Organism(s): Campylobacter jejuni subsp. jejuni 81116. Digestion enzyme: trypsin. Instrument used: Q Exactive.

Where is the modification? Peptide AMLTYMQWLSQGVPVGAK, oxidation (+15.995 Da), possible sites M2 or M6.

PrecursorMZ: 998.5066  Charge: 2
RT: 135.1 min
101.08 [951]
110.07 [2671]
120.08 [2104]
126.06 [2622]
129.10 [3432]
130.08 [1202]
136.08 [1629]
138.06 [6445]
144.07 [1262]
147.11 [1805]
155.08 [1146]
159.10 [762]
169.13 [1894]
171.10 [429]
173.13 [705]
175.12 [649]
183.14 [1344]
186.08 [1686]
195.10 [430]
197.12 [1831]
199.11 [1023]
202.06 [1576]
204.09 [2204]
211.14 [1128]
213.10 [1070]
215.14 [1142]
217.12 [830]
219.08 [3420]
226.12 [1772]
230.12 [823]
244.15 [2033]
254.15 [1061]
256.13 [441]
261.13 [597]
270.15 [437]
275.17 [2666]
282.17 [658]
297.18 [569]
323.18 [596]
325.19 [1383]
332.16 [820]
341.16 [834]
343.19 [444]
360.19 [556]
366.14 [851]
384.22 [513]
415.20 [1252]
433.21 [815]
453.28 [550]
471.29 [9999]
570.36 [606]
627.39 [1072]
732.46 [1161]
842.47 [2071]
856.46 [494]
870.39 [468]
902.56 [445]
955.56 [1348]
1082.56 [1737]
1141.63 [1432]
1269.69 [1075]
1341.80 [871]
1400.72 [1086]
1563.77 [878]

The assignment to M2 agrees with b2 at 219.08, y13 at 1400.72 and y14 at 1563.77, while the assignment to M6 does not. The modified site is M2, giving AM(+15.99)LTYMQWLSQGVPVGAK.

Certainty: 99%
Marked peaks: [(471.29, "y5"), (219.08, "b2"), (275.17, "y3"), (842.47, "y9"), (136.08, "Y immonium"), (1141.63, "y11"), (325.19, "int(PVGA)"), (955.56, "y10"), (415.20, "b4-H2O"), (155.08, "b2-CH4SO"), (1400.72, "y13"), (1269.69, "y12"), (627.39, "y7"), (254.15, "int(GVP)"), (1563.77, "y14"), (332.16, "b3"), (433.21, "b4"), (570.36, "y6")]